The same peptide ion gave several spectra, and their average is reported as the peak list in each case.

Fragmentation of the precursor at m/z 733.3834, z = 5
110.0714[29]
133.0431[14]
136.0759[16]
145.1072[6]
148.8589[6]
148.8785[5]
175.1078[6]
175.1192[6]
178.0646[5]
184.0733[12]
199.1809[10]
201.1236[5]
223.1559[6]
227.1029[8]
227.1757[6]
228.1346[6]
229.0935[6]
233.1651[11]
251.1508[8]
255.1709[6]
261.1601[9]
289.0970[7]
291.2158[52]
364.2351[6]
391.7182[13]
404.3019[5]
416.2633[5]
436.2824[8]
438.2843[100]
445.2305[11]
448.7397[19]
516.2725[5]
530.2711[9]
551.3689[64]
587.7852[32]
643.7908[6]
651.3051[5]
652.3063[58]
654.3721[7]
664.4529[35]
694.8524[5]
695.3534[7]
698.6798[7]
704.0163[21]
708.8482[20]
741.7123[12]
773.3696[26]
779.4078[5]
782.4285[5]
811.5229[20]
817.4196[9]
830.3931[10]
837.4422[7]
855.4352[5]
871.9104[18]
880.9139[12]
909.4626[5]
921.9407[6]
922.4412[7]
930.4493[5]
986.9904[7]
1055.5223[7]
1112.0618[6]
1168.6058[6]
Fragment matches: 291.2158 is y1 +K[iTRAQ4plex], 438.2843 is y2 +F, 551.3689 is y3 +I, 664.4529 is y4 +L, 811.5229 is y5 +F, 416.2633 is b3 +[iTRAQ4plex]-TGL, 654.3721 is b5 +TH, 782.4285 is b6 +Q, 391.7182 is b6^2, 448.7397 is b7^2 +N, 530.2711 is b8^2 +Y, 587.7852 is b9^2 +D, 652.3063 is b10^2 +E, 708.8482 is b11^2 +I, 773.3696 is b12^2 +E, 830.3931 is b13^2 +N, 880.9139 is b14^2 +T, 930.4493 is b15^2 +V, 986.9904 is b16^2 +L, 1055.5223 is b17^2 +H, 704.0163 is b17^3, 1112.0618 is b18^2 +I, 741.7123 is b18^3, 1168.6058 is b19^2 +I, 779.4078 is b19^3, 817.4196 is b20^3 +N, 855.4352 is b21^3 +N, 643.7908 is b10-NH3^2, 871.9104 is b14-H2O^2, 921.9407 is b15-NH3^2, 199.1809 is internal II-CO, 201.1236 is internal TV, 223.1559 is internal LH-CO, 227.1757 is internal II, 228.1346 is internal IN, 229.0935 is internal NN, 233.1651 is internal FL-CO, 251.1508 is internal LH, 261.1601 is internal FL, 289.0970 is internal C[Carbamidomethyl]Q, 364.2351 is internal LHI, 110.0714 is imm(H), 133.0431 is imm(C(cam)), 136.0759 is imm(Y), 145.1072 is cleaved tag, 922.4412 is b15-NH3^2 iso1
Ranked matches: {"[iTRAQ4plex]-TGLTHQNYDEIENTVLHIINNC[Carbamidomethyl]QFLIFK[iTRAQ4plex]": 0.99}
Mods: an iTRAQ 4-plex tag on the N-terminus, carbamidomethylation on C22 and an iTRAQ 4-plex tag on K28
Chemical formula: C159[13C]6H256N42[15N]2O48S
Calculated mass: 3661.8806 Da
Bond coverage: 23 of 27
Order not fixed by the main ion series: T1-L3, T4-H5, C22-Q23

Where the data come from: Organism: Plasmodium falciparum. Precursor fragmentation: HCD.